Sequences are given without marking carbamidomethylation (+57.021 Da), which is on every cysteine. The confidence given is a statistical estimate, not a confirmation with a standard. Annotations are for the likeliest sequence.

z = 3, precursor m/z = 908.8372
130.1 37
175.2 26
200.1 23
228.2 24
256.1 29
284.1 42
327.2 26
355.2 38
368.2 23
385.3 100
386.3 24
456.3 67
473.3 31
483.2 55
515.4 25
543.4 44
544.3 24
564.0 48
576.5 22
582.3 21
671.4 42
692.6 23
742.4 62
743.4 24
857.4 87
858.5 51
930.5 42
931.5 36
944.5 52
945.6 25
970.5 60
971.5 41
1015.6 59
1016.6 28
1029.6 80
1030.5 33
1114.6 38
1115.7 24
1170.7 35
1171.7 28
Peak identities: 473.3 = y5, 944.5 = y10, 1015.6 = y11 +A, 1114.6 = y12 +V, 671.4 = y14++ +QV, 930.5 = b9, 1029.6 = b10 +V, 515.4 = b10++, 692.6 = b13++ +PWA, 130.1 = y1-NH3, 228.2 = y2-H2O, 327.2 = y3-H2O, 945.6 = y10 iso1, 1016.6 = y11 iso1, 1030.5 = b10 iso1, 1115.7 = y12 iso1
Possible peptides:
#1 YPVALTVADVPWAQVVAGEATLGAVVK (highly likely, 90%)
Modifications: none; Error: -0.0 ppm; Share of listed intensity explained: 37%; Bonds covered: 7 of 26; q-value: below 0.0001

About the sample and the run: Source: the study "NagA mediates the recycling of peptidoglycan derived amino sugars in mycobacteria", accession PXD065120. The sample is from Mycolicibacterium smegmatis. The digestion used trypsin. MS used: Orbitrap Fusion. Fragment masses are of low resolution, good to about 0.5 m/z.